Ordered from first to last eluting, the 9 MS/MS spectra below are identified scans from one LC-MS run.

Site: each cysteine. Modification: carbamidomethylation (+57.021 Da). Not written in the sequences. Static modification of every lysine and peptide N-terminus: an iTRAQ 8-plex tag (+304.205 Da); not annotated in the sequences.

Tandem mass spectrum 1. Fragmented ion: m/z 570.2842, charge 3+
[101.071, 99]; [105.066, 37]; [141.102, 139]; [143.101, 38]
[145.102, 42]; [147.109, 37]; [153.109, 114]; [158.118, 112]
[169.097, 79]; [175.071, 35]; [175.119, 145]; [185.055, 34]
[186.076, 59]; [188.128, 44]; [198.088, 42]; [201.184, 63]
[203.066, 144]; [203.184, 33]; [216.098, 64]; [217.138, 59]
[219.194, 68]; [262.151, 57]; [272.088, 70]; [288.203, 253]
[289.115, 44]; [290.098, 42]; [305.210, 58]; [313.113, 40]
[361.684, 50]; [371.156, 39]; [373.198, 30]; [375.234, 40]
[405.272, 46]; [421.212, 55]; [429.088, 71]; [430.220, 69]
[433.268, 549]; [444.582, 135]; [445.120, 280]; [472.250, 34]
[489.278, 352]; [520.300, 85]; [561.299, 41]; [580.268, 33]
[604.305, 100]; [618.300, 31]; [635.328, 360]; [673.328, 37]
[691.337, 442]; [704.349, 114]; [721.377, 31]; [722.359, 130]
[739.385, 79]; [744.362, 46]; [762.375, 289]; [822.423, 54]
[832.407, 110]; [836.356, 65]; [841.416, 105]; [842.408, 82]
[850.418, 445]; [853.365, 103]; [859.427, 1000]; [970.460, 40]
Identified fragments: 101.071 imm Q; 141.102 int PA-28; 169.097 int PA; 175.071 int SD-28; 175.119 y(1); 185.055 int SD-18; 198.088 int SQ-18; 203.066 int SD; 216.098 int SQ; 262.151 y(2); 272.088 int SDS-18; 290.098 int SDS; 305.210 cleaved tag; 371.156 int PASD; 375.234 y(3); 405.272 a(1); 421.212 y(8)-18(2+); 430.220 y(8)(2+); 433.268 b(1); 472.250 y(4)-17; 489.278 y(4); 520.300 b(2); 604.305 y(5); 618.300 b(3)-17; 635.328 b(3); 673.328 y(6)-18; 691.337 y(6); 704.349 b(4)-18; 722.359 b(4); 744.362 y(7)-18; 762.375 y(7); 822.423 a(5); 832.407 b(5)-18; 841.416 y(8)-18; 842.408 y(8)-17; 850.418 b(5); 859.427 y(8); 970.460 y(9)-17
Suggested sequence: QSDSQPASDNLSR [very high]
PTMs: only the fixed ones | Chemical formula: C61[13C]7H113N22[15N]O28 | Theoretical neutral mass: 1707.8331 Da | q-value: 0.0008

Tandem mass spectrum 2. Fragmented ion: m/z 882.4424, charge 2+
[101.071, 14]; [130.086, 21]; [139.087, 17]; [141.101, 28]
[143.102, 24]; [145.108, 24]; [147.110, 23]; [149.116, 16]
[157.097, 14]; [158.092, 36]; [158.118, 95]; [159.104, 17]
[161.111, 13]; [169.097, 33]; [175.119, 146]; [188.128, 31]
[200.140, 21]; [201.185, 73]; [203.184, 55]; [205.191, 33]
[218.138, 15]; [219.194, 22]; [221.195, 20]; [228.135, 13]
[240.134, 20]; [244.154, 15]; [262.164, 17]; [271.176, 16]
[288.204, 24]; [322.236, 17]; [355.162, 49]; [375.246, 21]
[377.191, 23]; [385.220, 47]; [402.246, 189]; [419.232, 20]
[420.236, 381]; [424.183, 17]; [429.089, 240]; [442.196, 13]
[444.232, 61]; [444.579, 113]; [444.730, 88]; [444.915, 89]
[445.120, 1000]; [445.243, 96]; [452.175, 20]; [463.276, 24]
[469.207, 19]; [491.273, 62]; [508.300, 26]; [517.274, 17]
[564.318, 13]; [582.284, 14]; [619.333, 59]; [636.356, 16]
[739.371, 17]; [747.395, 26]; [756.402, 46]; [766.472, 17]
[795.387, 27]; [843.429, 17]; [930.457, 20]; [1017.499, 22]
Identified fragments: 101.071 imm Q; 158.092 y(1)-17; 175.119 y(1); 240.134 int PAA; 271.176 y(2)-17; 288.204 y(2); 355.162 int PAAD; 385.220 y(3)-17; 402.246 y(3); 420.236 b(1); 463.276 a(2); 469.207 int PAADN; 491.273 b(2); 517.274 y(4); 582.284 int PAADNL; 619.333 b(3); 739.371 y(7)-17; 747.395 b(4); 756.402 y(7); 843.429 y(8); 930.457 y(9); 1017.499 y(10)
Suggested sequence: DAQQSSSPAADNLR [very high]
PTMs: only the fixed ones | Chemical formula: C64[13C]7H118N23[15N]O28 | Theoretical neutral mass: 1762.8753 Da | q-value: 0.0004 | Source protein: Ubiquitin conjugation factor E4 A (Ube4a, Q6P7A2)

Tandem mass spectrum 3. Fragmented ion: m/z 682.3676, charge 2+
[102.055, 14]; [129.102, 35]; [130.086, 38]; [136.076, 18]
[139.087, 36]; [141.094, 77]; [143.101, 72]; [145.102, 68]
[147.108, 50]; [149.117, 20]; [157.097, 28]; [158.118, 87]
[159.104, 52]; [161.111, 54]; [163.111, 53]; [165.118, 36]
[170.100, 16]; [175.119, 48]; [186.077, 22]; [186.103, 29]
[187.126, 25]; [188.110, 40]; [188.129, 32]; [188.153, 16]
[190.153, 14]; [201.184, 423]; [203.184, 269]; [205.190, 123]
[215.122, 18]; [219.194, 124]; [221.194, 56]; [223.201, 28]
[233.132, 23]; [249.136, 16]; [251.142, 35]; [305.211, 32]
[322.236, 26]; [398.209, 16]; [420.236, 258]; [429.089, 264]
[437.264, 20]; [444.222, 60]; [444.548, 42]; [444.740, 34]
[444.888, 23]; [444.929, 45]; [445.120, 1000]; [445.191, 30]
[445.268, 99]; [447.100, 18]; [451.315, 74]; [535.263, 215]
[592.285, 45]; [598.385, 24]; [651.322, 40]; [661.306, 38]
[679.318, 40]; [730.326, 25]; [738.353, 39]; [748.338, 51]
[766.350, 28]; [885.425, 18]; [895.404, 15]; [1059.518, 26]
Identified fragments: 305.211 cleaved tag; 420.236 b(1); 451.315 y(1); 535.263 b(2); 592.285 b(3); 598.385 y(2); 651.322 a(4); 661.306 b(4)-18; 679.318 b(4); 738.353 a(5); 748.338 b(5)-18; 766.350 b(5); 895.404 b(6)-18
Suggested sequence: DDGSSFK [very high]
PTMs: only the fixed ones | Chemical formula: C45[13C]14H94N14[15N]2O20 | Theoretical neutral mass: 1362.7241 Da | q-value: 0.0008 | Source protein: Replication factor C subunit 1 (Rfc1, A6JDF1)

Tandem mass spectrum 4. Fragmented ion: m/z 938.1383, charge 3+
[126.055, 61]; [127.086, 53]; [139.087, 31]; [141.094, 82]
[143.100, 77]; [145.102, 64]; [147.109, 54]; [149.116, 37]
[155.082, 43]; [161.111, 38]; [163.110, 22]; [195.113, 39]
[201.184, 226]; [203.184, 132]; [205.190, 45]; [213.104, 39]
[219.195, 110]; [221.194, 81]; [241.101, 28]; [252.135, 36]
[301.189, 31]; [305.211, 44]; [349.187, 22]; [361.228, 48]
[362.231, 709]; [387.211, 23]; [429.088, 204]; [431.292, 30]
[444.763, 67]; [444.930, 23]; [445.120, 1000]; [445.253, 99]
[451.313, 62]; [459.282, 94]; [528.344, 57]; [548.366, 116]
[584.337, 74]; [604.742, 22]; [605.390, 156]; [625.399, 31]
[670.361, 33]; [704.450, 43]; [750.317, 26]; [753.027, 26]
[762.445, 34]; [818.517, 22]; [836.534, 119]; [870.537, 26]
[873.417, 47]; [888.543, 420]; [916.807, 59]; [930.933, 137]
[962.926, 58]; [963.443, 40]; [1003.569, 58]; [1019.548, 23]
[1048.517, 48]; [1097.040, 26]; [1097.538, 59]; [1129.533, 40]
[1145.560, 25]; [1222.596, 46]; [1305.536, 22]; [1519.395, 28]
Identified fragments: 252.135 int PPG; 305.211 cleaved tag; 349.187 int PPPG; 362.231 b(1); 431.292 a(2); 444.763 y(6)(2+); 451.313 y(1); 459.282 b(2); 528.344 a(3); 548.366 y(2); 605.390 y(3); 704.450 y(4); 753.027 y(18)(3+); 870.537 y(6)-18; 888.543 y(6); 916.807 prec-64(3+); 962.926 b(15)(2+); 963.443 b(15)(2+) iso1; 1003.569 y(7); 1019.548 b(8)
Suggested sequence: GPPPPPGDENREM[+15.9949]DDPSVGPK [high]
PTMs: oxidation on M13 | Chemical formula: C106[13C]14H190N32[15N]2O41S | Theoretical neutral mass: 2811.3959 Da | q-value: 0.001 | Source protein: Splicing factor 3b, subunit 2 (Predicted), isoform CRA_a (Sf3b2, A6HZ38)

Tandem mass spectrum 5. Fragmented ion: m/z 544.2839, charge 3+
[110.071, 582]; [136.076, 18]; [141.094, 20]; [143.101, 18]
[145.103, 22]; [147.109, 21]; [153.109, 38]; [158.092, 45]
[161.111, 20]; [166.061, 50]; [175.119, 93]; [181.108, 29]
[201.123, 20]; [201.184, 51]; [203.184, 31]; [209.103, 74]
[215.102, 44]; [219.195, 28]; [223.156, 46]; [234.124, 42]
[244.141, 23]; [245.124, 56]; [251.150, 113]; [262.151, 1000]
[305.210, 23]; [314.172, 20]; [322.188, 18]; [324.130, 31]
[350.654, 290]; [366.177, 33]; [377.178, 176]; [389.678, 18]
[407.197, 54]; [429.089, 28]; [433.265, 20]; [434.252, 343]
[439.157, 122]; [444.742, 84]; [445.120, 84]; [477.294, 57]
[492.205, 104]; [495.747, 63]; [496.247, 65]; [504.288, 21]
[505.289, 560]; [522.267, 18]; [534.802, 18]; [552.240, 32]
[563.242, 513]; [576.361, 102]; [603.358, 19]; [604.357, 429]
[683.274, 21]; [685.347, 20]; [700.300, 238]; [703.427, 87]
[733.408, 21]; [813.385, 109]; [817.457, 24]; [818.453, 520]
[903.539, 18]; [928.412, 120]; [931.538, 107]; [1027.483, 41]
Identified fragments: 110.071 imm H; 158.092 y(1)-17; 175.119 y(1); 181.108 int HA-28; 209.103 int HA; 215.102 int VD; 223.156 int LH-28; 244.141 y(2)-18; 245.124 y(2)-17; 251.150 int LH; 262.151 y(2); 305.210 cleaved tag; 314.172 int VVD; 322.188 int LHA; 324.130 int HAD; 350.654 y(6)(2+); 366.177 int DLH; 377.178 y(3); 407.197 y(7)(2+); 434.252 b(1); 439.157 int HADD; 477.294 a(2); 492.205 y(4); 505.289 b(2); 534.802 b(7)(2+); 563.242 y(5); 576.361 a(3); 604.357 b(3); 683.274 y(6)-17; 685.347 b(10)(2+); 700.300 y(6); 703.427 b(4); 813.385 y(7); 818.453 b(5); 903.539 a(6); 928.412 y(8); 931.538 b(6); 1027.483 y(9)
Suggested sequence: EAVVDLHADDSR [very high]
PTMs: only the fixed ones | Chemical formula: C61[13C]7H111N20[15N]O25 | Theoretical neutral mass: 1629.8265 Da | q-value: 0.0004 | Source protein: Apoptotic chromatin condensation inducer in the nucleus (Acin1, E9PST5)

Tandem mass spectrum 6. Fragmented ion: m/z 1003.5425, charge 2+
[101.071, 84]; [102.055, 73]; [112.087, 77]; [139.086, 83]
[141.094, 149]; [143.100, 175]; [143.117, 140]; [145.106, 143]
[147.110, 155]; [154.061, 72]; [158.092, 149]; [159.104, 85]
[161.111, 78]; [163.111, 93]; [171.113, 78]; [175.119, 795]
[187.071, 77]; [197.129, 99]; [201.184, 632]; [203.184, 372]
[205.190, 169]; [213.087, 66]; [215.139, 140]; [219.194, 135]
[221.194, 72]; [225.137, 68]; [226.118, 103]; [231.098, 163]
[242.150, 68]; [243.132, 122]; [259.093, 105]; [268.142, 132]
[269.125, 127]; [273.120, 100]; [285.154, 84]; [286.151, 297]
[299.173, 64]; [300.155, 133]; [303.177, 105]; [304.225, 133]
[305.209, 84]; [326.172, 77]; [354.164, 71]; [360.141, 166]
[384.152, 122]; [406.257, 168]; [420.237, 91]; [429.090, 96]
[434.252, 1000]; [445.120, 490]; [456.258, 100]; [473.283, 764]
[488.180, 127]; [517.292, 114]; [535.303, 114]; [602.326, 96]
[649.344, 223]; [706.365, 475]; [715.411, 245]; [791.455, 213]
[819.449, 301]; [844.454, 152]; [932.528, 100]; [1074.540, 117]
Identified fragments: 101.071 imm Q; 102.055 imm E; 112.087 imm R-17; 143.117 int GL-28; 158.092 y(1)-17; 171.113 int GL; 175.119 y(1); 187.071 int EG; 197.129 int LT-18; 213.087 int TE-18; 215.139 int LT; 231.098 int TE; 242.150 int LQ; 243.132 int EL; 259.093 int EE; 273.120 int TNG; 285.154 int NGL; 286.151 y(2)-17; 299.173 int GLQ; 300.155 int LEG; 303.177 y(2); 305.209 cleaved tag; 360.141 int TEE; 406.257 a(1); 434.252 b(1); 456.258 y(4)-17; 473.283 y(4); 517.292 b(2)-18; 535.303 b(2); 602.326 y(5); 649.344 b(3); 706.365 b(4); 715.411 y(6); 791.455 a(5); 819.449 b(5); 844.454 y(7); 932.528 b(6); 1074.540 y(9)
Suggested sequence: ETNGLLTEELEGLQR [very high]
PTMs: only the fixed ones | Chemical formula: C78[13C]7H144N23[15N]O31 | Theoretical neutral mass: 2005.0635 Da | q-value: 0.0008

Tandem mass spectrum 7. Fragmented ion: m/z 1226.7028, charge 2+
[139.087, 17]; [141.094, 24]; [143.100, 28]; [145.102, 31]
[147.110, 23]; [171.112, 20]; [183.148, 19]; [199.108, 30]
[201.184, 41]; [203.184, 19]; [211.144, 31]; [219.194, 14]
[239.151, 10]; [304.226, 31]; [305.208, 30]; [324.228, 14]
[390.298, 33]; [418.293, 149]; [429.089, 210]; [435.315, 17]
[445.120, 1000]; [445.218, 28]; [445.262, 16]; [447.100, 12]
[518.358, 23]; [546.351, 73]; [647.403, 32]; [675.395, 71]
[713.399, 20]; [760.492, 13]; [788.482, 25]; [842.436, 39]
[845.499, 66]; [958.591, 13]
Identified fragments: 199.108 y(2)-18; 305.208 cleaved tag; 324.228 int LLP; 390.298 a(1); 418.293 b(1); 518.358 a(2); 546.351 b(2); 647.403 a(3); 675.395 b(3); 713.399 y(7); 760.492 a(4); 788.482 b(4); 842.436 y(8); 845.499 b(5); 958.591 b(6)
Suggested sequence: LQELGLLPLLTDEGSVRPTP [high]
PTMs: only the fixed ones | Chemical formula: C103[13C]7H186N27[15N]O34 | Theoretical neutral mass: 2451.3891 Da | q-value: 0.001 | Source protein: Single-strand selective monofunctional uracil-DNA glycosylase (Smug1, Q811Q1)

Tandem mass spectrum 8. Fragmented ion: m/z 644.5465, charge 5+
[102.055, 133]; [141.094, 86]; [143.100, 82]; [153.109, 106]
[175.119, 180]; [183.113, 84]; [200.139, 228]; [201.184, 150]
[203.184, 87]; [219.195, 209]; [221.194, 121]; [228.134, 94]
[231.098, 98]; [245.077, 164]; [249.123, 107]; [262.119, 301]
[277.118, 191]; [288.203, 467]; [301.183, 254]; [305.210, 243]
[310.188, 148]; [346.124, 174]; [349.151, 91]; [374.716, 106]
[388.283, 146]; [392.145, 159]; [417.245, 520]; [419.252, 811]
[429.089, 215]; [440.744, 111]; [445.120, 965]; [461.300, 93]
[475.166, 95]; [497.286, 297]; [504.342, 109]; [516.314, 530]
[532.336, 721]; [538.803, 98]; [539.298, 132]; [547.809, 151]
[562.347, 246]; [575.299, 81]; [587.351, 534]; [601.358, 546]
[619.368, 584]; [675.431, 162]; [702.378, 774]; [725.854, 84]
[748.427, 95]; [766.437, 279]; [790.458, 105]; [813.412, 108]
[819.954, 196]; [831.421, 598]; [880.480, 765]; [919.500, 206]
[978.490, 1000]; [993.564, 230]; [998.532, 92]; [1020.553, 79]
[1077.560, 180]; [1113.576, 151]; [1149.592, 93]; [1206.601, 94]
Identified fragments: 102.055 imm E; 175.119 y(1); 200.139 int NI-28; 228.134 int NI; 231.098 int TE; 245.077 int ED; 249.123 int FE-28; 262.119 int FN; 277.118 int FE; 288.203 y(2); 305.210 cleaved tag; 346.124 int TED; 349.151 int SFN; 392.145 int FED; 417.245 y(3); 419.252 b(1); 475.166 int TEDE; 504.342 a(2); 516.314 y(4); 532.336 b(2); 562.347 int KE; 587.351 y(5); 601.358 b(3)-18; 619.368 b(3); 675.431 int ELK; 702.378 y(6); 748.427 b(4)-18; 766.437 b(4); 790.458 int DELK; 813.412 y(7)-18; 819.954 y(11)(2+); 831.421 y(7); 880.480 b(5); 978.490 y(8); 993.564 b(6); 998.532 y(14)(2+); 1077.560 y(9); 1113.576 y(16)(2+); 1206.601 y(10)
Suggested sequence: NLSFNITEDELKEVFEDAVEIR [very high]
PTMs: only the fixed ones | Chemical formula: C129[13C]14H228N34[15N]2O47 | Theoretical neutral mass: 3217.6968 Da | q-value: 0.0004

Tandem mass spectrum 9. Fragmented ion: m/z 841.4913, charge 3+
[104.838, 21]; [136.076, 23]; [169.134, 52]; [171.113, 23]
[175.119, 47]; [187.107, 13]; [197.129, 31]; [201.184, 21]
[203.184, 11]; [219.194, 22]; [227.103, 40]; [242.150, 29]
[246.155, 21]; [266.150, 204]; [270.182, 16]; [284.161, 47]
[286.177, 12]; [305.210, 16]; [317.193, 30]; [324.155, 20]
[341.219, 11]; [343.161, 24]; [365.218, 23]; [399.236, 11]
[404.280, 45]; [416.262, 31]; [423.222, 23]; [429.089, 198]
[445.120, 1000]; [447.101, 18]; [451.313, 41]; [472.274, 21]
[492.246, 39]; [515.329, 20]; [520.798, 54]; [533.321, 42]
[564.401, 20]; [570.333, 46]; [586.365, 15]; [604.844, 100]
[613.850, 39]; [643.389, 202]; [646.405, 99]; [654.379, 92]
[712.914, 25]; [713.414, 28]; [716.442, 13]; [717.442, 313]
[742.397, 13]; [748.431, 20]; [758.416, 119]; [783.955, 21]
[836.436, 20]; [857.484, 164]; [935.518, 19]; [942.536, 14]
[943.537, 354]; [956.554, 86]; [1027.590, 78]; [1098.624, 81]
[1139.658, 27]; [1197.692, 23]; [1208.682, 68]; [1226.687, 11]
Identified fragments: 169.134 int PV-28; 171.113 int VA; 175.119 y(1); 187.107 int VS; 197.129 int PV; 227.103 int PE; 242.150 int VAA; 246.155 y(2); 266.150 int PVS-18; 270.182 int VVA; 284.161 int PVS; 286.177 int VSV; 305.210 cleaved tag; 317.193 y(3); 324.155 int PEP; 341.219 int VVAA; 343.161 int VDGA; 399.236 y(4)-17; 404.280 b(1); 416.262 y(4); 423.222 int PEPV; 515.329 y(5); 533.321 b(2); 586.365 y(6); 643.389 y(7); 646.405 b(3); 717.442 b(4); 758.416 y(8); 857.484 y(9); 943.537 b(6); 956.554 y(10); 1027.590 y(11); 1098.624 y(12); 1139.658 b(8); 1197.692 y(13); 1208.682 b(9)-18; 1226.687 b(9)
Suggested sequence: VELAPEPVSVVAAVVDGAVVAAR [high]
PTMs: only the fixed ones | Chemical formula: C106[13C]7H192N29[15N]O34 | Theoretical neutral mass: 2521.4422 Da | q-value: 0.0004 | Source protein: Similar to Myb protein P42POP (Predicted) (Mypop, A6J8I7)

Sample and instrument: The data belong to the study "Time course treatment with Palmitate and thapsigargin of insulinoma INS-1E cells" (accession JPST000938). Organism of origin: Rattus rattus. The sample: material: INS-1E insulinoma cells; strain: INS-1E. The peptides come from proteins digested with trypsin. MS instrument: LTQ Orbitrap Velos | fragmentation: HCD.